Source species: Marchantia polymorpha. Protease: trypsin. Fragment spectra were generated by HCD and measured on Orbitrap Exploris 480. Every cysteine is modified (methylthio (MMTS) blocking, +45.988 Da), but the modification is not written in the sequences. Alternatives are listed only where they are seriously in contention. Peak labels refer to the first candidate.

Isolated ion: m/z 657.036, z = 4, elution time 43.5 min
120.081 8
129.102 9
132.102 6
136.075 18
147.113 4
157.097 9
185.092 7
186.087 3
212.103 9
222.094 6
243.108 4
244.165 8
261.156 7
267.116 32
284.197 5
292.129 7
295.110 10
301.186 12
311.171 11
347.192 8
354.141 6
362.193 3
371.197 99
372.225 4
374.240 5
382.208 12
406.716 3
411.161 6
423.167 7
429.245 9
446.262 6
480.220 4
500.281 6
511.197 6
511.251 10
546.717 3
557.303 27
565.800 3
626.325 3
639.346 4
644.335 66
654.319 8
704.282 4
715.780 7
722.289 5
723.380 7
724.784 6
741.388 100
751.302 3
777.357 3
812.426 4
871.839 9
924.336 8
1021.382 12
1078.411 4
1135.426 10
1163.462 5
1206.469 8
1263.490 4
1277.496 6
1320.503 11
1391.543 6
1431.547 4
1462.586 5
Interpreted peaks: y1 +K at 147.113, y2 +P at 244.165, y3 +G at 301.186, y4 +A at 372.225, y5 +G at 429.245, y6 +A at 500.281, y7 +G at 557.303, y8 +S at 644.335, y9 +P at 741.388, y9 2+ at 371.197, y10 +A at 812.426, y10 2+ at 406.716, b2 +MY at 295.110, b3 +Q at 423.167, b8 at 722.289, b18 2+ at 871.839, y1-H2O at 129.102, y8-H2O at 626.325, y9-H2O at 723.380, y9-H2O 2+ at 362.193, b8-H2O at 704.282, a2 at 267.116, internal PS-CO at 157.097, internal PS at 185.092, internal QG at 186.087, internal GGP at 212.103, internal QGG at 243.108, internal YQ at 292.129, imm. Y at 136.075
Sequence: MYQGGAGGPPTGHADDDDAAPSGAGAGPK (almost certain)
Modifications: none; Elemental formula: C108H161N33O42S; Theoretical neutral mass: 2624.1198 Da; Explained intensity: 68%; Taxon: Marchantia polymorpha; Precursor neutral mass: 2624.115 Da; Stretches of unproven order: M1-Y2, G4-G8, P9-D18